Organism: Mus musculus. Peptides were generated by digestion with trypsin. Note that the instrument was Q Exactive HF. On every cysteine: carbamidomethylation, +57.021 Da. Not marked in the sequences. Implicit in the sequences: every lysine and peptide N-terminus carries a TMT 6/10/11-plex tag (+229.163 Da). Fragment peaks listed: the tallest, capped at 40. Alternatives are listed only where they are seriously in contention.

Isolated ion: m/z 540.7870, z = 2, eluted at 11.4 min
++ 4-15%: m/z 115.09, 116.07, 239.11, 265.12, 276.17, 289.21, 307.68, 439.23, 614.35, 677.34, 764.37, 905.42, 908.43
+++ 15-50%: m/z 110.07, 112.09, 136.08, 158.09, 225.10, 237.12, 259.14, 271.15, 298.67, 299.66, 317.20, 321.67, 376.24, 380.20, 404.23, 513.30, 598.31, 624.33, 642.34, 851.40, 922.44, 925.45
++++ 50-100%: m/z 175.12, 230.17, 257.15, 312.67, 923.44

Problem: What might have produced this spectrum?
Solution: SSHTYTR
Estimated probability: 98%
Next best: none

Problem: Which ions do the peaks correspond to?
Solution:
110.07: H immonium
112.09: R-NH3 immonium
136.08: Y immonium
158.09: y1-NH3
175.12: y1
225.10: int. SH
230.17: cleaved tag
237.12: int. TY-CO
239.11: int. HT
259.14: y2-NH3
265.12: int. TY
276.17: y2
289.21: a1
312.67: b4-H2O²⁺
317.20: b1
321.67: b4²⁺
376.24: a2
404.23: b2
439.23: y3
513.30: a3
614.35: a4
624.33: b4-H2O
642.34: b4
677.34: y5
764.37: y6

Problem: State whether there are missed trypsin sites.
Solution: None present.

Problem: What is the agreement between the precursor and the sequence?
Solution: Calc. m/z 540.7854, error +2.9 ppm.

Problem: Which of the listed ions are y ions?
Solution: y1, y2, y3, y5 and y6.